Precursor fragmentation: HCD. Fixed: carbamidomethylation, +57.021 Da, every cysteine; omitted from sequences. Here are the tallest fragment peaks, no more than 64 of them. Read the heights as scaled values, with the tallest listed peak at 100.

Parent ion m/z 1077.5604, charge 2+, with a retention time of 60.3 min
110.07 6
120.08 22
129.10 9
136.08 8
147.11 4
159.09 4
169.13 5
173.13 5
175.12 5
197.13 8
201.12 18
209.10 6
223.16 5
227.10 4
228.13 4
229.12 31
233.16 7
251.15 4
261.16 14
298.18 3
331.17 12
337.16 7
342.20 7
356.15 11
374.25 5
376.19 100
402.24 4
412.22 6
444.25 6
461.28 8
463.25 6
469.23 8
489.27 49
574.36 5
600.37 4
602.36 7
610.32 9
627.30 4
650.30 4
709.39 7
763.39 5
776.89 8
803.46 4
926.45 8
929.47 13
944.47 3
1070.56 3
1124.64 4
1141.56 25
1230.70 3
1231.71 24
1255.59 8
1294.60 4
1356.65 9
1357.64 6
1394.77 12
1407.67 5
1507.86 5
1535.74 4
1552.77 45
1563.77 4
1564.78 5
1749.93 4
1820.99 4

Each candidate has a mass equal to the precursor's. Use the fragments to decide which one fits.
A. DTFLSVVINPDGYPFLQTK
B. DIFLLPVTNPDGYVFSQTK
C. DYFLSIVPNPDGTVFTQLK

B, sequence DIFLLPVTNPDGYVFSQTK.

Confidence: 0.99
Fragment matches: {"y1 +K": 147.11, "y4 +SQT": 463.25, "y5 +F": 610.32, "y6 +V": 709.39, "y8 +GY": 929.47, "y10 +PD": 1141.56, "y11 +N": 1255.59, "y12 +T": 1356.65, "y14 +PV": 1552.77, "y14^2": 776.89, "b2 +DI": 229.12, "b3 +F": 376.19, "b4 +L": 489.27, "b5 +L": 602.36, "y1-H2O": 129.10, "y14-NH3": 1535.74, "a2": 201.12, "a4": 461.28, "a5": 574.36, "int. PV-CO": 169.13, "int. PV": 197.13, "int. IF-CO": 233.16, "int. IF": 261.16, "int. PVT": 298.18, "int. IFL": 374.25, "int. PVTN": 412.22, "imm F": 120.08, "imm Y": 136.08}